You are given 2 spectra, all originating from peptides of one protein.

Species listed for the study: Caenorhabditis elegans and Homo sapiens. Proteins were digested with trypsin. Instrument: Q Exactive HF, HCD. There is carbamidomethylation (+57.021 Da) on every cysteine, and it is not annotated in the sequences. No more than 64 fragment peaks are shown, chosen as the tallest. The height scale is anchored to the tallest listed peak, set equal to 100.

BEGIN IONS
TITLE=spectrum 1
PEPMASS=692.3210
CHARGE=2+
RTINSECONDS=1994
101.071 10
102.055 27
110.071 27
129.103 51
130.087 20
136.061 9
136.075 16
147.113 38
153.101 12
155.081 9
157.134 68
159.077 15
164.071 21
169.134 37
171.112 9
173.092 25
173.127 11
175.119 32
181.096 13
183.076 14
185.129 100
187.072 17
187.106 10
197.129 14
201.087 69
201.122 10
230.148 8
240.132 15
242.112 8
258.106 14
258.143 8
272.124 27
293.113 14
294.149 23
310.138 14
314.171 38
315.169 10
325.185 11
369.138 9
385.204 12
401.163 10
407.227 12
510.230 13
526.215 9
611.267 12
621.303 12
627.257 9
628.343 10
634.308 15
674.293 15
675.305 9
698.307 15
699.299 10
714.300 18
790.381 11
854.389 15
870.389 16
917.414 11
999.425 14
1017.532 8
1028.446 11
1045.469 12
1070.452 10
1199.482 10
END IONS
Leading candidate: IAEAEGVSTSEM(diox)K
How sure: high, 90%
Fragment ions: b2 at 185.129, a2 at 157.134, y1-H2O at 129.103, y1 at 147.113, b3 at 314.171, imm E at 102.055, internal AEA at 272.124, y1-NH3 at 130.087, y6 at 714.300, y8 at 870.389, y2 at 310.138, internal AEG at 258.106, y2-NH3 at 293.113, y9 at 999.425, b4 at 385.204, internal AEAE at 401.163, y10 at 1070.452, y4 at 526.215, y5 at 627.257

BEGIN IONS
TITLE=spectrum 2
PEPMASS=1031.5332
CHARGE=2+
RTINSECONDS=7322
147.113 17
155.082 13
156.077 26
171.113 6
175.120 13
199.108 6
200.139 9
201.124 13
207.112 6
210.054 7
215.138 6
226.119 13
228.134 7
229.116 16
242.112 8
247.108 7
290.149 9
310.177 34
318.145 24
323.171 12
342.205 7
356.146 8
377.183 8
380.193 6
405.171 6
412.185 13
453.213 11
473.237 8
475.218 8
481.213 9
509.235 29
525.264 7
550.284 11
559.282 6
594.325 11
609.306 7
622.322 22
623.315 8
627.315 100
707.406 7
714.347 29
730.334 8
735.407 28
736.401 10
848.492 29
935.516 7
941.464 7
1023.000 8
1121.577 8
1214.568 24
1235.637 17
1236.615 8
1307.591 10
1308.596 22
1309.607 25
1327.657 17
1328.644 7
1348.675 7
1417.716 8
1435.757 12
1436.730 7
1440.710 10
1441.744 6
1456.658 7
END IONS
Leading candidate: PPQGEILISGENISPGYYK
How sure: very high, 99%
Fragment ions: y5 at 627.315, y2 at 310.177, b5 at 509.235, y6 at 714.347, b8 at 848.492, b7 at 735.407, internal PGY at 318.145, y11 at 1214.568, b6 at 622.322, b12 at 1235.637, y12 at 1327.657, y1 at 147.113, internal PQGE at 412.185, internal PG at 155.082, internal IS at 201.124, internal PQ at 226.119, b14 at 1435.757, b3 at 323.171, a6 at 594.325, internal NI-CO at 200.139, b14-H2O at 1417.716, prec-NH3++ at 1023.000, y3 at 473.237, b11 at 1121.577, internal SPG at 242.112, y8 at 941.464, internal PQGEI at 525.264, a7 at 707.406, b9 at 935.516, internal NI at 228.134, b4 at 380.193

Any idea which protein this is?
long-chain-fatty-acid--CoA ligase (acs-4, Q20121, Caenorhabditis elegans).

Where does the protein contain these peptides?
PPQGEILISGENISPGYYK (531-549), IAEAEGVSTSEMK (642-654).

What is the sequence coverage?
Coverage: 32 of 731 residues, 4%.